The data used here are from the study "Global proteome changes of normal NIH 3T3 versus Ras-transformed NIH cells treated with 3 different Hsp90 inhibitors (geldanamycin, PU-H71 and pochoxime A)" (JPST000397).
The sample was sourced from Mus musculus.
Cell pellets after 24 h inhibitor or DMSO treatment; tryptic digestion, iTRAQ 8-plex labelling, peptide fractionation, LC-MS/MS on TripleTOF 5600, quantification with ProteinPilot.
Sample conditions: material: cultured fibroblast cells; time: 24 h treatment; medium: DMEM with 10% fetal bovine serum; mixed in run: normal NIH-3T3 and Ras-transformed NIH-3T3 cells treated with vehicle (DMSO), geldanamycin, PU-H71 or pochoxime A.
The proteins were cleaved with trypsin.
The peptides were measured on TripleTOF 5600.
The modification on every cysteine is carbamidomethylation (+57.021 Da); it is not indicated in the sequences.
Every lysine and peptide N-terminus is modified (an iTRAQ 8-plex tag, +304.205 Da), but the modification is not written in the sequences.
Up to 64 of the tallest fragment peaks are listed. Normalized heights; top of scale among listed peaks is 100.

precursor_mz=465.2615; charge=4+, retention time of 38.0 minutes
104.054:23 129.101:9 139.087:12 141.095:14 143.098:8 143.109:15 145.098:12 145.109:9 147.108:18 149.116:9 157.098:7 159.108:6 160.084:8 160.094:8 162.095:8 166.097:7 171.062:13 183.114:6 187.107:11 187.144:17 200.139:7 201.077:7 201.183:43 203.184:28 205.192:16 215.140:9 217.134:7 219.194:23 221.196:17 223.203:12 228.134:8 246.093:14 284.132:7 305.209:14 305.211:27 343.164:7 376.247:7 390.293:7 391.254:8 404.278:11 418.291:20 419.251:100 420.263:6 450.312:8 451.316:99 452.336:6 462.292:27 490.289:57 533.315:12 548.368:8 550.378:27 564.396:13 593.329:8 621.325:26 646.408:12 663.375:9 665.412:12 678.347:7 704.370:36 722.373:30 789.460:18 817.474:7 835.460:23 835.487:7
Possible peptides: {"NAMTLMNLDVK": "99%"}
Error: -7.8 ppm; Explained intensity: 48%; Backbone bonds with an ion: 8 of 10; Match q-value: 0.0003; Protein match: Protein mono-ADP-ribosyltransferase PARP3 (Parp3, Q3ULW8); Position in protein: 203-213; Protein's organism: Mus musculus; Order not fixed by the main ion series: M6-L8
Fragment ions: imm. M = 104.054 | int. NL-CO = 200.139 | int. NL = 228.134 | intact tag = 305.211 | a1 = 391.254 | b1 = 419.251 | y1 = 451.316 | a2 = 462.292 | b2 = 490.289 | y2 = 550.378 | a3 = 593.329 | b3 = 621.325 | y3 = 665.412 | b4-H2O = 704.370 | b4 = 722.373 | b5 = 835.460